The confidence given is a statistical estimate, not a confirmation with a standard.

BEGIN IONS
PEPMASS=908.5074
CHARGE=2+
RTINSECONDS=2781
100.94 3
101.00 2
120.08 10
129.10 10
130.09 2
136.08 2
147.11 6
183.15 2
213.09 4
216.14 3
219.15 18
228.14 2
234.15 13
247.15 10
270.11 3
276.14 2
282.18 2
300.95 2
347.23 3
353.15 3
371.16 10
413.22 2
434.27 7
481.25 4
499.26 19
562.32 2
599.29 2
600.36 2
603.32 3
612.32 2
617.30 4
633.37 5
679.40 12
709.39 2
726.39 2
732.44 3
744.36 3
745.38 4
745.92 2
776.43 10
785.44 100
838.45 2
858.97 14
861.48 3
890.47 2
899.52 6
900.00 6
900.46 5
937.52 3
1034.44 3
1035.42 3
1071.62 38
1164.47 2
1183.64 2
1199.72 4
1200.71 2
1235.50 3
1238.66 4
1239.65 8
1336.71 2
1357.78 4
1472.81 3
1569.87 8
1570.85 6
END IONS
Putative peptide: VFPDGTKPIEVAQSISK 0.99
Mods: none
Chemical formula: C82H134N20O26
Intensity explained: 79%
Bond coverage: 14 of 16
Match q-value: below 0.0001
Neutral mass: 1815.000 Da
Order not shown by the fragments: G5-T6, P8-I9
Fragment ions: 120.08 -> imm. F, 129.10 -> y1-H2O, 130.09 -> y1-NH3, 147.11 -> y1, 213.09 -> internal PD, 216.14 -> y2-H2O, 219.15 -> a2, 234.15 -> y2, 247.15 -> b2, 270.11 -> internal PDG, 347.23 -> y3, 371.16 -> internal PDGT, 413.22 -> b8-NH3^2, 434.27 -> y4, 499.26 -> internal PDGTK, 562.32 -> y5, 599.29 -> b6-H2O, 600.36 -> y11^2, 617.30 -> b6, 633.37 -> y6, 679.40 -> y13^2, 726.39 -> b14-H2O^2, 732.44 -> y7, 776.43 -> y15-H2O^2, 785.44 -> y15^2, 858.97 -> y16^2, 861.48 -> y8, 900.00 -> p-NH3^2, 937.52 -> b9-H2O, 1071.62 -> y10, 1183.64 -> b11, 1199.72 -> y11, 1357.78 -> y13, 1472.81 -> y14, 1569.87 -> y15

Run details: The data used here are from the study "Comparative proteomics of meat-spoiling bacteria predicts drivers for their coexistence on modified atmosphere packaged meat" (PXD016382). Sample conditions: material: bacterial cells; medium: meat simulation medium; time: exponential growth phase. The protease used was trypsin. Mass spectrometer: Q Exactive HF-X. Fragmentation method: HCD.